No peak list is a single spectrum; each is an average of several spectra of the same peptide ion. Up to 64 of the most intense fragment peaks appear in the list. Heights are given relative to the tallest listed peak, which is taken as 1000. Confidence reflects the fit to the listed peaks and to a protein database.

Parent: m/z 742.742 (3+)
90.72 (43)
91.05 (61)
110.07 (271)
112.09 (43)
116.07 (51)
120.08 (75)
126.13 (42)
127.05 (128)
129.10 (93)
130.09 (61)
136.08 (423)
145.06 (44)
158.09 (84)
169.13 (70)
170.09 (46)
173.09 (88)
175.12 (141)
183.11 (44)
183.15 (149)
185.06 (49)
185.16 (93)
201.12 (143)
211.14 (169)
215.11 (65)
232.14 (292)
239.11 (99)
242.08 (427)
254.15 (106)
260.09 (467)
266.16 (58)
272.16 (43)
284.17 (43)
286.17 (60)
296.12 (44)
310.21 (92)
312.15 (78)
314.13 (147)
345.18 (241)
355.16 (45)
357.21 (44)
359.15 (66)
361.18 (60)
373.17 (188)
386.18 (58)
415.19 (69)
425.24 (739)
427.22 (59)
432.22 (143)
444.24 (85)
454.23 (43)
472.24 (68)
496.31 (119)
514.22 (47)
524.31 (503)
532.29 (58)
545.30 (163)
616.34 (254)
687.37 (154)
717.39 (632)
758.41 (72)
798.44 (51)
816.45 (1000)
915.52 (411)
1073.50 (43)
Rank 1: IFAGGDIVR(+10.01)GSDLVVTAIAEGR
Assignment confidence: probable, 90%
Explained intensity: 49% | Cleavages seen: 9 of 21 | Protein: Glutamate synthase [NADPH] small chain (gltD, P09832) | Species: Escherichia coli
Matched peaks: 112.09 imm(R-NH3), 120.08 imm(F), 158.09 y1-NH3, 175.12 y1, 215.11 y2-NH3, 232.14 y2, 242.08 internal-GSD-H2O, 254.15 internal-VTA-H2O, 260.09 internal-GSD, 272.16 internal-VTA, 286.17 internal-TAI, 357.21 internal-TAIA, 361.18 y3, 373.17 internal-GSDL, 415.19 y4-NH3, 432.22 y4, 545.30 y5, 616.34 y6, 717.39 y7, 798.44 y8-H2O, 816.45 y8, 915.52 y9

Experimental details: The sample material stems from Escherichia coli. The peptide ions were fragmented by HCD.